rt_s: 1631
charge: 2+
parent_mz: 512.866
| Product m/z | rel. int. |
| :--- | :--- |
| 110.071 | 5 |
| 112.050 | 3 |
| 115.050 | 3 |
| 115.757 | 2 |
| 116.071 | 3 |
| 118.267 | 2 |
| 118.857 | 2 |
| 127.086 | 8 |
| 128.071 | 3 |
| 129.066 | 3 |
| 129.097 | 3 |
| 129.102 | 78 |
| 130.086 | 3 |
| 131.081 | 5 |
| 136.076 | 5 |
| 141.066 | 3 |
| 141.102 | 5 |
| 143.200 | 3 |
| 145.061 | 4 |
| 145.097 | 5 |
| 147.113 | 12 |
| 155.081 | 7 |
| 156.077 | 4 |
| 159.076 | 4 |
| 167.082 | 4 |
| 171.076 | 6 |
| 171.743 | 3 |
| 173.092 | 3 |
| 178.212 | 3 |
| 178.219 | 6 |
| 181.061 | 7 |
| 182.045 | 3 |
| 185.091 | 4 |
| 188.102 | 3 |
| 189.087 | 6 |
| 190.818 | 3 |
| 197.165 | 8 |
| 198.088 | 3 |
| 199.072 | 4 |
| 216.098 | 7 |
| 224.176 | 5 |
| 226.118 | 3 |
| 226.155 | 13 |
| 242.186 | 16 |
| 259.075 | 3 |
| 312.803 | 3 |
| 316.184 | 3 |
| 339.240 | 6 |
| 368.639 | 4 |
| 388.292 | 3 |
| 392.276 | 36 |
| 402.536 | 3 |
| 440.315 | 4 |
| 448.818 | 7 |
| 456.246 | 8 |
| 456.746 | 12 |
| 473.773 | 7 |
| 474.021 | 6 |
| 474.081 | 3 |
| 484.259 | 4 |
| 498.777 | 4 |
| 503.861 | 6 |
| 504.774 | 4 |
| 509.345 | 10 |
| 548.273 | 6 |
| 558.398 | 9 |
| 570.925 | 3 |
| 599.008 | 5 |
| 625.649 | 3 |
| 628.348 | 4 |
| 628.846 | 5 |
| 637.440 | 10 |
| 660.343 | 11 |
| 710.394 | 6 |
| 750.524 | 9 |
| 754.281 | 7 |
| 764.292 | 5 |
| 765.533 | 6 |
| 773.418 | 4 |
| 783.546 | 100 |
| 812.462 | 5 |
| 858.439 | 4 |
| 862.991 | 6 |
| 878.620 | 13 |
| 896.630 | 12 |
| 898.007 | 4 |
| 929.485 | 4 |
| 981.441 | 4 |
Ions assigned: y1-H2O = 129.10 | y1-NH3 = 130.09 | y1 = 147.11 | b2-H2O = 224.18 | b2 = 242.19 | b3 = 339.24 | y3 = 388.29 | y7++ = 392.28 | y8++ = 448.82 | p-H2O++ = 503.86 | int. PKGIL = 509.35 | y5 = 558.40 | b6 = 637.44 | b7 = 750.52 | y7 = 783.55 | b8 = 878.62 | y8 = 896.63
Possible identities:
1) KLPKGILKK | near certain, 99%
Formula: C49H93N13O10; Calculated mass: 1023.7168 Da; Intensity explained: 51%; Protein match: NUAK family SNF1-like kinase 2 (NUAK2, Q9H093); Residues: 405-413; Organism: Homo sapiens; Precursor neutral mass: 1023.717 Da

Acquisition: Origin (species): Homo sapiens. Sample conditions: extract: HLA-I bound peptides (immunoprecipitation). Keep in mind that nobody digested this sample with a protease before measuring it. For these measurements the instrument was Orbitrap Fusion Lumos and fragmentation was done by HCD.